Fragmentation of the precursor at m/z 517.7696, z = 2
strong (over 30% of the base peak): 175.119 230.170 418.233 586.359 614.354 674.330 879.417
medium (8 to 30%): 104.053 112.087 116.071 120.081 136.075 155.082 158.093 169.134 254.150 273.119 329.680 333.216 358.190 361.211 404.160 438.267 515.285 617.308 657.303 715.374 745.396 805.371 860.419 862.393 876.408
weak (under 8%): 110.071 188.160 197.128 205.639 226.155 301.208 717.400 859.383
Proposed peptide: (tmt)-MGPVMDR (prob. 99%)
Elemental formula: C40[13C]4H76N11[15N]O12S2
Monoisotopic mass: 1033.5252 Da
Mass error: -0.5 ppm
Explained intensity: 69%
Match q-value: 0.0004
From protein: Heterogeneous nuclear ribonucleoprotein M (HNRNPM, P52272)
Residues: 544-550
Organism: Homo sapiens
Precursor neutral mass: 1033.525 Da
Fragment matches: M immonium (104.053); R-NH3 immonium (112.087); GP internal (155.082); y1-NH3 (158.093); PV-CO internal (169.134); y1 (175.119); PV internal (197.128); whole tag (230.170); GPV internal (254.150); y2-NH3 (273.119); a1 (333.216); b1 (361.211); y3-NH3 (404.160); b2 (418.233); b3 (515.285); a4 (586.359); b4 (614.354); y5 (617.308); y6-NH3 (657.303); y6 (674.330); a5 (717.400); b5 (745.396); b6 (860.419)

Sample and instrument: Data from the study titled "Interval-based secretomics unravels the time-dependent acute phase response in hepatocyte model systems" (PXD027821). The sample is from Homo sapiens. Experimental condition: material: secretome (cell culture supernatant). Proteins were proteolysed with trypsin. Instrument | Q Exactive.